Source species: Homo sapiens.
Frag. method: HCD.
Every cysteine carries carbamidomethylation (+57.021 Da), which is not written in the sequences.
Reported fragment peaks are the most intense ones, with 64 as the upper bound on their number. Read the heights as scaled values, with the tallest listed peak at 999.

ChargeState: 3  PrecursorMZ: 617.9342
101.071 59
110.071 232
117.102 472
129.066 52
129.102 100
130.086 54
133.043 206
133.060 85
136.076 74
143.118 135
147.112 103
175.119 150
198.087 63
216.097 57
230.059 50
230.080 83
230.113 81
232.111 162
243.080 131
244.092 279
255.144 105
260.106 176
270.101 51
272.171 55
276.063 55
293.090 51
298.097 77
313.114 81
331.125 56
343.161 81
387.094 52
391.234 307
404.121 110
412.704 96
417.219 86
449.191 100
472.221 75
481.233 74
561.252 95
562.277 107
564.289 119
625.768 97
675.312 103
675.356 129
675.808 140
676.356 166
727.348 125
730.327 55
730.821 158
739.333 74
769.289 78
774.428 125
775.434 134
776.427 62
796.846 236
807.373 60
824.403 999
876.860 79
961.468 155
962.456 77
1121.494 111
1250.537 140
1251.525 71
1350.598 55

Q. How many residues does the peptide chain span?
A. Residues: 14.

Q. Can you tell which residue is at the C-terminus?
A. Arginine, symbol R.

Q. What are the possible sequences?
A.
* VCN[+0.9840]QVECHPYFNQR (confidence 0.95)
* VCNQ[+0.9840]VECHPYFNQR (confidence 0.05)

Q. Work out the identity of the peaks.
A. 101.071 immonium Q | 110.071 immonium H | 133.043 immonium C(cam) | 136.076 immonium Y | 175.119 y1 | 216.097 int. N[+0.9840]Q-CO | 232.111 a2 | 244.092 int. N[+0.9840]Q | 260.106 b2 | 270.101 int. CH-CO | 276.063 int. CN[+0.9840] | 298.097 int. CH | 343.161 int. N[+0.9840]QV | 404.121 int. CN[+0.9840]Q | 412.704 y6 2+ | 417.219 y3 | 481.233 y7 2+ | 561.252 y8 2+ | 564.289 y4 | 625.768 y9 2+ | 675.312 y10 2+ | 675.808 y10 2+ isotope | 727.348 y5 | 730.327 y11-H2O 2+ | 730.821 y11-NH3 2+ | 739.333 y11 2+ | 796.846 y12 2+ | 807.373 y6-NH3 | 824.403 y6 | 876.860 y13 2+ | 961.468 y7 | 1121.494 y8 | 1250.537 y9